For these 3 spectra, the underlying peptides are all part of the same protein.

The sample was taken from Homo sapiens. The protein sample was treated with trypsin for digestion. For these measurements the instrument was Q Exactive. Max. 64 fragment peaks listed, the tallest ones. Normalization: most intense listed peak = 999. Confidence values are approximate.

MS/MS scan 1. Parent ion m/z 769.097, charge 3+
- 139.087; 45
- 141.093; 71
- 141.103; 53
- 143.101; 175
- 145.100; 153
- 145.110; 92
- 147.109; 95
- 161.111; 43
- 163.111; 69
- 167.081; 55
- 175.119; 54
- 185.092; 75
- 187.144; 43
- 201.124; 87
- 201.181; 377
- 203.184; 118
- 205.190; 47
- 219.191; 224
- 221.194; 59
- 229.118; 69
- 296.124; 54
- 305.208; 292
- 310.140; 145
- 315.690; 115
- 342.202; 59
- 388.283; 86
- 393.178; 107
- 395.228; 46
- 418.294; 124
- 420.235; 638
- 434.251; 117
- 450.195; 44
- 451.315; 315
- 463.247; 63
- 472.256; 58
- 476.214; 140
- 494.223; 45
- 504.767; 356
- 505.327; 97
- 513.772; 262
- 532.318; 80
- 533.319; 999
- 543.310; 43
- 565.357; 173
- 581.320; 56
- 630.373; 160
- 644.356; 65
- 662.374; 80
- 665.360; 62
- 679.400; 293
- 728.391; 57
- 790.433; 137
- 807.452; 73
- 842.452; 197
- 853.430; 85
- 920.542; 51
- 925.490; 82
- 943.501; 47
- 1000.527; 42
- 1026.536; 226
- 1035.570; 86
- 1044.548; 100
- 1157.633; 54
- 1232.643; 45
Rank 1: (+304.21)-DLPPDTTLLDLQNNK(+304.21)
ID confidence: high
Peak labels:
  201.124 LD-CO internal
  229.118 LD internal
  305.208 intact tag
  310.140 PPD internal
  342.202 LLD internal
  420.235 b1
  451.315 y1
  505.327 a2
  533.319 b2
  565.357 y2
  630.373 b3
  662.374 y3-NH3
  679.400 y3
  790.433 y4-NH3
  807.452 y4
  842.452 b5
  920.542 y5
  925.490 b6-H2O
  943.501 b6
  1026.536 b7-H2O
  1035.570 y6
  1044.548 b7
  1157.633 b8

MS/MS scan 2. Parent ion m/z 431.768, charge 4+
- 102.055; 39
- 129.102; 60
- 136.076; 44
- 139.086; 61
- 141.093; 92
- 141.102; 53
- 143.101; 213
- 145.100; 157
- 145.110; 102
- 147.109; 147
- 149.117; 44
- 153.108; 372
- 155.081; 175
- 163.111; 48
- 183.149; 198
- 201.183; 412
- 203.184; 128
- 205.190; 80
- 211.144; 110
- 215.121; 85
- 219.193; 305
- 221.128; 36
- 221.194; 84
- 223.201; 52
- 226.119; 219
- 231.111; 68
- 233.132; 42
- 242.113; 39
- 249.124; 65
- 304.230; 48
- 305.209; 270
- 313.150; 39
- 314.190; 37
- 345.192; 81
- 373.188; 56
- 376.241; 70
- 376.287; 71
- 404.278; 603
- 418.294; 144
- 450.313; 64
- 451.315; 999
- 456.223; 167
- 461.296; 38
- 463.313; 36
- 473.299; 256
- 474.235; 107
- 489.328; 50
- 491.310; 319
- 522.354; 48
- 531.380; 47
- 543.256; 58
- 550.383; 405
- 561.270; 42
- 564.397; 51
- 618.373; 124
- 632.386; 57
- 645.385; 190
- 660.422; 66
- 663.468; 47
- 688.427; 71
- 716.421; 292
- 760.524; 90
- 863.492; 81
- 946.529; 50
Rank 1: (+304.21)-VSPGAFTPLVK(+304.21)
ID confidence: high
Peak labels:
  226.119 PGA internal
  242.113 SPG internal
  305.209 intact tag
  313.150 SPGA internal
  373.188 PGAF internal
  376.287 a1
  404.278 b1
  451.315 y1
  463.313 a2
  473.299 b2-H2O
  474.235 PGAFT internal
  491.310 b2
  550.383 y2
  645.385 b4
  663.468 y3
  688.427 a5
  716.421 b5
  760.524 y4
  863.492 b6
  946.529 b7-H2O

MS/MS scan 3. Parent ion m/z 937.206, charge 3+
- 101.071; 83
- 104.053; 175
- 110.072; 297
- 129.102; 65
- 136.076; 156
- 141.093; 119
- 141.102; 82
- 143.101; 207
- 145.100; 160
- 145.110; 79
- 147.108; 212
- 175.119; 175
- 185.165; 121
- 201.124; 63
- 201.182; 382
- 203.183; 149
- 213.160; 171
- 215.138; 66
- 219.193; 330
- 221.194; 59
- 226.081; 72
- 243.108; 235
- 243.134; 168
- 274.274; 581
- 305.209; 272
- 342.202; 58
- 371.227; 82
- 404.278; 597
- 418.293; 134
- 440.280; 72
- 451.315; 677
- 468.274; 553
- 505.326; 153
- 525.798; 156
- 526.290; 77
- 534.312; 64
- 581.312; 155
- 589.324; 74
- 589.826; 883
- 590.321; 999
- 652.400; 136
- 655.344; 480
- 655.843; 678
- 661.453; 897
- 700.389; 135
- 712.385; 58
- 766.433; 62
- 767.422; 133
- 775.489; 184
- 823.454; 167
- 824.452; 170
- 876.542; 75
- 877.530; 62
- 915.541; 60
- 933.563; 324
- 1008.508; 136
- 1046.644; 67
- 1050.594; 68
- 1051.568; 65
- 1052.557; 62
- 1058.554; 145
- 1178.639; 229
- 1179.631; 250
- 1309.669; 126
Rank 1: (+304.21)-VTFNGLNQMIVIELGTNPLK(+304.21)
ID confidence: high
Peak labels:
  101.071 imm(Q)
  104.053 imm(M)
  305.209 intact tag
  342.202 VIE internal
  404.278 b1
  451.315 y1
  505.326 b2
  652.400 b3
  661.453 y3
  766.433 b4
  775.489 y4
  823.454 b5
  824.452 b5 isotope
  876.542 y5
  915.541 y6-H2O
  933.563 y6
  1046.644 y7
  1050.594 b7
  1178.639 b8
  1309.669 b9

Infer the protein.
Decorin (DCN, P07585).

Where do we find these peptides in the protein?
DLPPDTTLLDLQNNK (78-92), VSPGAFTPLVK (120-130), VTFNGLNQMIVIELGTNPLK (168-187).

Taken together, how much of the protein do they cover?
13% coverage, from 46 of 359 residues.